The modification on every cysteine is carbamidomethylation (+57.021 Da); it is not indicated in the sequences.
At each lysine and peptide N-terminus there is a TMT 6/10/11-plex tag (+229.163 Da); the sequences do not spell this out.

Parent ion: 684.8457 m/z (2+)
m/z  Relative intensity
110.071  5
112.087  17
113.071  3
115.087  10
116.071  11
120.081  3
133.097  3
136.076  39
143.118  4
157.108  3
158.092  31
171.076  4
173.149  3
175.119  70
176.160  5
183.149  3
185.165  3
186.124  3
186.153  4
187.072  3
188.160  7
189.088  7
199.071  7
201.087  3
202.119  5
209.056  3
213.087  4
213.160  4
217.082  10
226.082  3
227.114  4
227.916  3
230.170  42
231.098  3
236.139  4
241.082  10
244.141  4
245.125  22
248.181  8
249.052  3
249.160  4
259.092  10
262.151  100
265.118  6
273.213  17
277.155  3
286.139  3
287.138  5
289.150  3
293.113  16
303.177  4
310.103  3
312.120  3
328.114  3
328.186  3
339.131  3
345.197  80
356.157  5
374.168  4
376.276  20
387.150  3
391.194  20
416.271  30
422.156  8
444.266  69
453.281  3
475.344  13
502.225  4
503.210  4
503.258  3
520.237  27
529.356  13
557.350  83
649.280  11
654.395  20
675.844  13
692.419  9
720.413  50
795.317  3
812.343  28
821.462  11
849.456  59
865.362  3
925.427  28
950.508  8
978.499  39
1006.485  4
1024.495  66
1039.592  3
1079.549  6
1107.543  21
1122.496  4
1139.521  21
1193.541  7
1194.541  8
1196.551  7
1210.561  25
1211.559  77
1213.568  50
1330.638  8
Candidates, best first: {"DVIYEEESR": 0.99}
Modified residues: only the fixed ones | Molecular formula: C56[13C]4H94N13[15N]O22 | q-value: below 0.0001 | Source protein: DNA-binding protein SATB2 (SATB2, Q9UPW6) | Taxon: Homo sapiens | Measured neutral mass: 1367.677 Da | Order not shown by the fragments: none
Marked peaks: imm. R-NH3 (112.09) | imm. Y (136.08) | y1-H2O (157.11) | y1-NH3 (158.09) | y1 (175.12) | VI-CO internal (185.17) | ES-CO internal (189.09) | ES-H2O internal (199.07) | VI internal (213.16) | ES internal (217.08) | intact tag (230.17) | EE-CO internal (231.10) | EE-H2O internal (241.08) | y2-H2O (244.14) | y2-NH3 (245.13) | IY-CO internal (249.16) | EE internal (259.09) | y2 (262.15) | YE-CO internal (265.12) | IY internal (277.16) | YE internal (293.11) | b1 (345.20) | y3-NH3 (374.17) | y3 (391.19) | a2 (416.27) | YEE internal (422.16) | b2 (444.27) | y4-H2O (502.23) | y4-NH3 (503.21) | y4 (520.24) | a3 (529.36) | b3 (557.35) | y5 (649.28) | precursor-H2O^2 (675.84) | a4 (692.42) | b4 (720.41) | y6-NH3 (795.32) | y6 (812.34) | a5 (821.46) | b5 (849.46) | y7 (925.43) | a6 (950.51) | b6 (978.50) | y8-H2O (1006.49) | y8 (1024.50) | a7 (1079.55) | b7 (1107.54)

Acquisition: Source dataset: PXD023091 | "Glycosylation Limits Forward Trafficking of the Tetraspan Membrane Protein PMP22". Sampled organism(s): Homo sapiens. Experimental condition: strain: HEK293; material: cell lysate; treatment: anti-myc co-immunoprecipitation (PMP22 bait); extract: anti-myc immunoprecipitate; method: TMT 6-plex, MudPIT LC-MS/MS. Digestion of the proteins employed trypsin. The method of fragmentation was HCD.